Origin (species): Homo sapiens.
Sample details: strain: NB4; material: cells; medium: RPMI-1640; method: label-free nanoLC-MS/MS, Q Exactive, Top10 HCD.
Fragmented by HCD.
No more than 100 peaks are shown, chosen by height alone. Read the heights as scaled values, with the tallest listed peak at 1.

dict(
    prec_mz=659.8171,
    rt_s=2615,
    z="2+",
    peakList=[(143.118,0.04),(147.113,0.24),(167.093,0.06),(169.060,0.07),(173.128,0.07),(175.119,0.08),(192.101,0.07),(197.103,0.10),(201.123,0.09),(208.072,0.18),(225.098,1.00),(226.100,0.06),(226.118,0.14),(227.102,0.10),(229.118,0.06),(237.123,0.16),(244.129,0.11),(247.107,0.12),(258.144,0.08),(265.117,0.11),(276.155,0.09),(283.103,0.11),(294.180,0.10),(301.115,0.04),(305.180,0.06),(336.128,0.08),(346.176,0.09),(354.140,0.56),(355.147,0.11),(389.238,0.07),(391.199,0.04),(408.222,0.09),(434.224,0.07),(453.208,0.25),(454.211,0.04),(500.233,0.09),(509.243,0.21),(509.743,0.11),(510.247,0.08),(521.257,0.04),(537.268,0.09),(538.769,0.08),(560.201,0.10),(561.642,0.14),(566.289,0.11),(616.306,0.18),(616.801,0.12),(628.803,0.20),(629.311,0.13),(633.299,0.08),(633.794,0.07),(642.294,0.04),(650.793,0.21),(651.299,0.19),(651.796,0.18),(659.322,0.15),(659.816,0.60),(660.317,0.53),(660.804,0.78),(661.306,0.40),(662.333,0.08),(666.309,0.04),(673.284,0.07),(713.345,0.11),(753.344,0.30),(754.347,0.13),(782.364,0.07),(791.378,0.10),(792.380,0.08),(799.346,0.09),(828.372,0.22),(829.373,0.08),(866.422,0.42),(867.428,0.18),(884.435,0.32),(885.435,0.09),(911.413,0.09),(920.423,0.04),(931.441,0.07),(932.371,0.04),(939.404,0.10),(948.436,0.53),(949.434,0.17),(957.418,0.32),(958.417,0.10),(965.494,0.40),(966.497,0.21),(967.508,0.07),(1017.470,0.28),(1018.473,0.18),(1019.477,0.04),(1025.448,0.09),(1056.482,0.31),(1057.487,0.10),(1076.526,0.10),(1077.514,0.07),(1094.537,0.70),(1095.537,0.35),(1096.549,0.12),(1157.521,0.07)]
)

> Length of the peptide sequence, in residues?
11 residues.

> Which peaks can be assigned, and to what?
y_1 at 147.113, int. LS-CO at 173.128, a_2 at 197.103, int. LS at 201.123, b_2 at 225.098, b_2 13C at 226.100, int. EV at 229.118, y_2 at 294.180, b_3-H2O at 336.128, b_3 at 354.140, b_3 13C at 355.147, y_3-NH3 at 391.199, y_3 at 408.222, b_4 at 453.208, b_4 13C at 454.211, y_4 at 537.268, y_9-H2O++ at 538.769, b_5 at 566.289, y_10++ at 616.306, p++ at 659.816, p++ 13C at 660.317, y_5 at 666.309, y_6 at 753.344, y_6 13C at 754.347, b_7 at 782.364, y_7 at 866.422, y_7 13C at 867.428, b_8 at 911.413, y_8 at 965.494, y_8 13C at 966.497, y_8 13C2 at 967.508, b_9 at 1025.448, y_9-H2O at 1076.526, y_9-NH3 at 1077.514, y_9 at 1094.537, y_9 13C at 1095.537, y_9 13C2 at 1096.549

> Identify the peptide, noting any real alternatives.
SHEVLSEENFK - almost certain, 99%

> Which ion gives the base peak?
Ion: b_2. m/z: 225.098. Corresponds to the first 2 residues (SH), charge 1+.